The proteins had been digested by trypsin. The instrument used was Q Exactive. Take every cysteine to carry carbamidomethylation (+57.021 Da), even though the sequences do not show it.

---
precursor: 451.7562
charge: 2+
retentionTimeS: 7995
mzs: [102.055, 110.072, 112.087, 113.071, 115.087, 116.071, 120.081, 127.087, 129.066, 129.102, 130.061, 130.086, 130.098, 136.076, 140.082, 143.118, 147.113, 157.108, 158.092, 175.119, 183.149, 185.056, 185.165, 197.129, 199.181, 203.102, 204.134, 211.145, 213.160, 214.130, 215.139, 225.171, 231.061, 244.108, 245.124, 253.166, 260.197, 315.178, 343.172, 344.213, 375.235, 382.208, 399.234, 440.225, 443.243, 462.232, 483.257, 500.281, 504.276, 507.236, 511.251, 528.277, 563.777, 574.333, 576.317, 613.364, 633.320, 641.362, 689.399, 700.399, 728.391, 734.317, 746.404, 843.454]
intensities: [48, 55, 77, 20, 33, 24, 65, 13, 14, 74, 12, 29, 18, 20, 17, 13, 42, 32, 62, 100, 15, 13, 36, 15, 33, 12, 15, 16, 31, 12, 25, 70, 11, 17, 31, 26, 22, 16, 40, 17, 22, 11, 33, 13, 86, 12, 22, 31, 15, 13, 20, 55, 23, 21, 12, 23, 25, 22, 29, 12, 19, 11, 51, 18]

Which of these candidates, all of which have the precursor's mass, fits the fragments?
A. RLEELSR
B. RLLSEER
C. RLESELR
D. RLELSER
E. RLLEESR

A fits best. Counting the matched b and y ions gives 9 for A, 4 for B, 6 for C, 6 for D and 5 for E.

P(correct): 98%
Fragment annotation:
102.055,immonium E
112.087,immonium R-NH3
157.108,y1-H2O
158.092,y1-NH3
175.119,y1
245.124,y2-NH3
253.166,b2-NH3
375.235,y3
382.208,b3-NH3
399.234,b3
443.243,parent-NH3²⁺
500.281,a4
504.276,y4
511.251,b4-NH3
528.277,b4
613.364,a5
633.320,y5
641.362,b5
700.399,a6
728.391,b6
746.404,y6